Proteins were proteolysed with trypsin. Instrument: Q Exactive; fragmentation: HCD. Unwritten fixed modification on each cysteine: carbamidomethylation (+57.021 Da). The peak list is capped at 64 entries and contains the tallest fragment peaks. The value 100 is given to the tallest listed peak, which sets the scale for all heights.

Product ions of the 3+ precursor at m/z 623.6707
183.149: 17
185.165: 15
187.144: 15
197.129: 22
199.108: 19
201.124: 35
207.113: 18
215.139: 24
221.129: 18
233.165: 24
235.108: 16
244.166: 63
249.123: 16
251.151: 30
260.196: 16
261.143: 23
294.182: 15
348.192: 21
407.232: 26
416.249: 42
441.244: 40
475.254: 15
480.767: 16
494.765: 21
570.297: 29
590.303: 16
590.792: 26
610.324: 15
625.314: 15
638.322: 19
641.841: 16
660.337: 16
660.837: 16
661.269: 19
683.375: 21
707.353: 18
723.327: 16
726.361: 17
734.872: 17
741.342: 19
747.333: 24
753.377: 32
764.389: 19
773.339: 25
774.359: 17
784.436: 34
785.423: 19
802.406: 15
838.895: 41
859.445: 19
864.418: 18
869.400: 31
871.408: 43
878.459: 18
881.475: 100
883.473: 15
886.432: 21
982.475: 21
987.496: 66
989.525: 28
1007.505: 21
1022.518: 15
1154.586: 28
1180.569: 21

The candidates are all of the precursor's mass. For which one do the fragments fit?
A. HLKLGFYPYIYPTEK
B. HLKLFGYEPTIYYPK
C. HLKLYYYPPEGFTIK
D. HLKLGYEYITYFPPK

B fits best. For the b and y ions, the match counts are 2 for A, 9 for B, 2 for C and 3 for D.

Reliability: high
Interpreted peaks: 244.166 [y2]; 251.151 [b2]; 407.232 [y3]; 441.244 [y7++]; 475.254 [int. PTIY]; 494.765 [b8++]; 570.297 [y4]; 638.322 [int. PTIYY]; 641.841 [b11-NH3++]; 683.375 [y5]; 784.436 [y6]; 881.475 [y7]